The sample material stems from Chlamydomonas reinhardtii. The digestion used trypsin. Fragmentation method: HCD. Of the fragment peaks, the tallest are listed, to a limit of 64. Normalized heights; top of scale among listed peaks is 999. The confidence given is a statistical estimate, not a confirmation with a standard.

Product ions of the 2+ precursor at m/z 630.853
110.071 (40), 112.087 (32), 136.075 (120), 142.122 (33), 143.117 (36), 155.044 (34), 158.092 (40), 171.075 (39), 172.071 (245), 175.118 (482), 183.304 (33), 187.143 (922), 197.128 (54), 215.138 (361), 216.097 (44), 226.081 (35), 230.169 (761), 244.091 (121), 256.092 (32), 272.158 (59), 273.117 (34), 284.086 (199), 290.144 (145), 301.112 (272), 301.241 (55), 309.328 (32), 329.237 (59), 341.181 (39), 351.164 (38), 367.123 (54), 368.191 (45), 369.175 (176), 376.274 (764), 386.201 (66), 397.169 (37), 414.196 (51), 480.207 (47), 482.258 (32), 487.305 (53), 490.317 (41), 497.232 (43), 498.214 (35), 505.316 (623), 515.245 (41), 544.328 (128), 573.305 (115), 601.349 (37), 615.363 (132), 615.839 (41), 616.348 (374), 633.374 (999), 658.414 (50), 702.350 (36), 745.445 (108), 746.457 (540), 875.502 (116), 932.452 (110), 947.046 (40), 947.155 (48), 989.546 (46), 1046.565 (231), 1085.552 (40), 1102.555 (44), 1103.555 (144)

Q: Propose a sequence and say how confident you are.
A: TLGNEIQEK(tmt) (prob. 99%)

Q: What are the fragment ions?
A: 633.374 (y3+); 187.143 (a2+); 376.274 (y1+); 230.169 (whole tag); 505.316 (y2+); 746.457 (y4+); 616.348 (y3-NH3+); 215.138 (b2+); 301.112 (internal GNE); 172.071 (internal GN); 1046.565 (y7+); 369.175 (b4-NH3+); 615.363 (y3-H2O+); 244.091 (internal NE); 875.502 (y5+); 386.201 (b4+); 272.158 (b3+); 197.128 (b2-H2O+); 487.305 (y2-H2O+); 414.196 (internal LGNE); 989.546 (y6+); 368.191 (b4-H2O+); 216.097 (internal NE-CO); 497.232 (b5-H2O+); 515.245 (b5+); 498.214 (b5-NH3+); 226.081 (internal NE-H2O)

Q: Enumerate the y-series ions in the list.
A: y1, y2, y3, y4, y5, y6 and y7.

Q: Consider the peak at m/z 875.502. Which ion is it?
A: The peak at m/z 875.502 comes from y5+, that is, the last 5 residues (EIQEK), charge 1+.

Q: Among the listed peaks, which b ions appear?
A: b2, b3, b4 and b5.

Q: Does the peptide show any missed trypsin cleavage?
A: No missed cleavages.